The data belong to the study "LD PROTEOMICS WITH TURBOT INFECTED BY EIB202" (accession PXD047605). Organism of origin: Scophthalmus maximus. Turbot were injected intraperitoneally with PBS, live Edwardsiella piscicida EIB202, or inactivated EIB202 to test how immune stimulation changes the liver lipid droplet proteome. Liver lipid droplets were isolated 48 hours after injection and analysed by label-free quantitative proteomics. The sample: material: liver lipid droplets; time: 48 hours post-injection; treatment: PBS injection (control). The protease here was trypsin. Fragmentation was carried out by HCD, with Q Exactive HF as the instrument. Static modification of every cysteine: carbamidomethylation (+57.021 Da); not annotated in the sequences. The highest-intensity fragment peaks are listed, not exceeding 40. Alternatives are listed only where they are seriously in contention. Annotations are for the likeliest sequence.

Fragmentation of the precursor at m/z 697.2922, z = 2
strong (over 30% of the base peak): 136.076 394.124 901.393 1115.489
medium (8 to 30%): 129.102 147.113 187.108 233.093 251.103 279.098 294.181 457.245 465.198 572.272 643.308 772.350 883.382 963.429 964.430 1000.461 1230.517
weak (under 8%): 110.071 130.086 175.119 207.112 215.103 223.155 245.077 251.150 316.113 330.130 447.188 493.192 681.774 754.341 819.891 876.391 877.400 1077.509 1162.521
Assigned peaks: 147.113 y1, 294.181 y2, 457.245 y3, 572.272 y4, 643.308 y5, 772.350 y6, 901.393 y7, 1000.461 y8, 1115.489 y9, 1230.517 y10, 279.098 b2, 394.124 b3, 493.192 b4, 129.102 y1-H2O, 130.086 y1-NH3, 754.341 y6-H2O, 883.382 y7-H2O, 251.103 a2, 465.198 a4, 187.108 internal-DV-CO, 215.103 internal-DV, 316.113 internal-EAN(+0.98), 330.130 internal-DDV, 136.076 Imm-Y
Call: YDDVEEAN(+0.98)YFK (99%)
Elemental formula: C63H84N12O24 | Measured neutral mass: 1392.570 Da | Residues whose order the peaks leave open: none